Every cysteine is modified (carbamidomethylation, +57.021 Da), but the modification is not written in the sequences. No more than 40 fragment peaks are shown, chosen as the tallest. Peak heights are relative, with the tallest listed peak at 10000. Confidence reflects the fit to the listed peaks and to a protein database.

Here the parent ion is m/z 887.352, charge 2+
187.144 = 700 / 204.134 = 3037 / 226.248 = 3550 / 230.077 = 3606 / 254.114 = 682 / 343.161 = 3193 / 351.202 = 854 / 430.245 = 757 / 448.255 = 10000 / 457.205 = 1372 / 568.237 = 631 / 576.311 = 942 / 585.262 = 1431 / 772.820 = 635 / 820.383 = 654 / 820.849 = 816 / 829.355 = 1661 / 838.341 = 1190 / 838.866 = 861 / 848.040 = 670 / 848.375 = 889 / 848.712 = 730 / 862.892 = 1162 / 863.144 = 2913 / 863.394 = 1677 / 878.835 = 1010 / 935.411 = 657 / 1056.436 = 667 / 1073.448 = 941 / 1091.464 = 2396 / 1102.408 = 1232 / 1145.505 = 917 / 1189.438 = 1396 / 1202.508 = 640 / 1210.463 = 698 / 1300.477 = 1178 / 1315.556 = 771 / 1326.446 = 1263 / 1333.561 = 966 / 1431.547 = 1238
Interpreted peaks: 204.13 (y2 +GK), 351.20 (y3 +F), 448.26 (y4 +P), 576.31 (y5 +Q), 820.38 (y7 +DE), 935.41 (y8 +D), 1102.41 (y9 +S[+79.9663]), 1189.44 (y10 +S), 1431.55 (y12 +NQ), 772.82 (y13 2+ +L), 230.08 (b2 +ND), 343.16 (b3 +L), 457.21 (b4 +N), 585.26 (b5 +Q), 1326.45 (b11), 430.25 (y4-H2O), 1091.46 (y10-H3PO4), 1300.48 (y11-NH3), 1333.56 (y12-H3PO4), 568.24 (b5-NH3), 878.84 (precursor-NH3 2+)
Sequences that fit:
- NDLNQSS[+79.9663]DDEQPFGK | highly likely, 90%
- NDLNQS[+79.9663]SDDEQPFGK | less likely, 10%
Too few site-determining ions to place the modification firmly.
Mods: phosphorylation on S7; Calculated mass: 1772.6891 Da; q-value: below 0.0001; Neutral mass: 1772.689 Da; Residues whose order the peaks leave open: N1-D2, D9-E10, G14-K15

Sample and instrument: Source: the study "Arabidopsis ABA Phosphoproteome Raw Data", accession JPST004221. The sample material stems from Arabidopsis thaliana. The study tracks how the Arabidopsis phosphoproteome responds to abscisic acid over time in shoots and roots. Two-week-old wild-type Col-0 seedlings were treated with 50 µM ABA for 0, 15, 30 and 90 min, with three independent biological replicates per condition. Experimental condition: strain: Col-0; genotype: wild type; material: root; treatment: abscisic acid (ABA); dose: 50 µM; time: 0 min; extract: phosphopeptide enrichment (HAMMOC). Enzyme: trypsin. MS2 spectra: HCD, acquired on Q Exactive.